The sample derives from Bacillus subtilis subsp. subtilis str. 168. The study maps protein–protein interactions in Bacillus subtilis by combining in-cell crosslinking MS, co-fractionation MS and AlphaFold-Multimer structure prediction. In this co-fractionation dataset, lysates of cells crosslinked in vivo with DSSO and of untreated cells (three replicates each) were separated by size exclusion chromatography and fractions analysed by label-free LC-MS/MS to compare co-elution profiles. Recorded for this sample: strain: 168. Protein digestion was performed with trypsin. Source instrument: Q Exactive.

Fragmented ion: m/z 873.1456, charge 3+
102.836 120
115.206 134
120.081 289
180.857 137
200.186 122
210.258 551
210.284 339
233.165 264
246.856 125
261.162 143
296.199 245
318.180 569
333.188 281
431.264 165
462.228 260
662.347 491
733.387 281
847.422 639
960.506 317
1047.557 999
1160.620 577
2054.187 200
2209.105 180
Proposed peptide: IFGIVTGIAEQTNLLSLNASIESAR (strong)
Molecular formula: C115H193N31O38 | Precursor mass error: +1.0 ppm | Bonds covered: 10 of 24 | Protein's organism: Bacillus subtilis | Neutral mass: 2616.415 Da | Residues the ladder does not order: I1-F2, V5-L14, L15-S16, S20-I21, S23-R25
Peak identities:
120.081,immonium F
233.165,a2
261.162,b2
318.180,b3
333.188,y3
431.264,b4
462.228,y4
662.347,y6
733.387,y7
847.422,y8
960.506,y9
1160.620,y11